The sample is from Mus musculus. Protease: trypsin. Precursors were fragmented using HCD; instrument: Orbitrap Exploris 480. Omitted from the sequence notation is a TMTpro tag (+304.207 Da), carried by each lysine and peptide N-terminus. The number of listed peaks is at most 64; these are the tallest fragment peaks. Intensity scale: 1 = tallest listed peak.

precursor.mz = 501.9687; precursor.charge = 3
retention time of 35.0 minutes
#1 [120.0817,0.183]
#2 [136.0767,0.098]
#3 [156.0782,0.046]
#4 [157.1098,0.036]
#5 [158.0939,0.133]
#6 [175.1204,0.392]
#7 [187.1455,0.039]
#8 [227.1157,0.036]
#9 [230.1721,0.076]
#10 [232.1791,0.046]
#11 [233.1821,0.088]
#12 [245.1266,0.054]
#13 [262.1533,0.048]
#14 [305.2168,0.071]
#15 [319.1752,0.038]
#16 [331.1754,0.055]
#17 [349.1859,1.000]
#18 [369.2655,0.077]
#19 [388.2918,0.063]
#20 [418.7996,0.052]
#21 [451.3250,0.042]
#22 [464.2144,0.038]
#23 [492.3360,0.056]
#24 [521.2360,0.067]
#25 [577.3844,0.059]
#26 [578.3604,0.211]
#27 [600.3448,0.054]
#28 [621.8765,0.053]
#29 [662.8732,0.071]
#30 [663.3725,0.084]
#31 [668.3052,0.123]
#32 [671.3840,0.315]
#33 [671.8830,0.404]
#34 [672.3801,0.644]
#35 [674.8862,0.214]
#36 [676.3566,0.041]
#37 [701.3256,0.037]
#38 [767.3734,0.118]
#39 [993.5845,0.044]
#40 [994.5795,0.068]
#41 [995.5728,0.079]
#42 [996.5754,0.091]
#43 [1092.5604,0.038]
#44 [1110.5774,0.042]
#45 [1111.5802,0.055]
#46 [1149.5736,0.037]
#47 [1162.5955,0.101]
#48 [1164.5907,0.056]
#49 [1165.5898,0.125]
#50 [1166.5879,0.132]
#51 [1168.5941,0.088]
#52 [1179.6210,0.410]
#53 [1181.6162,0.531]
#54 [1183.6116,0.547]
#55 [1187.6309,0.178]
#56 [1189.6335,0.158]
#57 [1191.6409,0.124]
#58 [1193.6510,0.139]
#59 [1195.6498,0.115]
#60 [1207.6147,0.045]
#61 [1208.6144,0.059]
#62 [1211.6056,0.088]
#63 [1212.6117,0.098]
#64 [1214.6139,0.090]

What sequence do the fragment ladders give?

Precursor record: m/z 501.9687 | charge 3+ | neutral mass 1502.884 Da.

Beginning at water plus a proton (19.018), read the y ions from the C-terminus:
y1 175.1204: +156.1026 = R
y2 262.1533: +87.0329 = S
y3 349.1859: +87.0326 = S
y4 464.2144: +115.0285 = D
y5 521.2360: +57.0216 = G
y6 668.3052: +147.0692 = F
y7 767.3734: +99.0682 = V
What remains between the final y ion and the whole peptide (MH+)? 736.52 = K(+304.21) with the terminal +304.21

The match is the peptide KVFGDSSR. Its calculated mass is 1502.870 Da.

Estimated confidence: confident, 99%
Identified fragments: y3 = 349.1859 | y1 = 175.1204 | b5 2+ = 578.3604 | imm. F = 120.0817 | y1-NH3 = 158.0939 | y6 = 668.3052 | y7 = 767.3734 | b1 2+ = 369.2655 | whole tag = 305.2168 | y5 = 521.2360 | b3 2+ = 492.3360 | y3-H2O = 331.1754 | y2-NH3 = 245.1266 | b6 2+ = 621.8765 | b2 2+ = 418.7996 | y2 = 262.1533 | y4 = 464.2144 | y1-H2O = 157.1098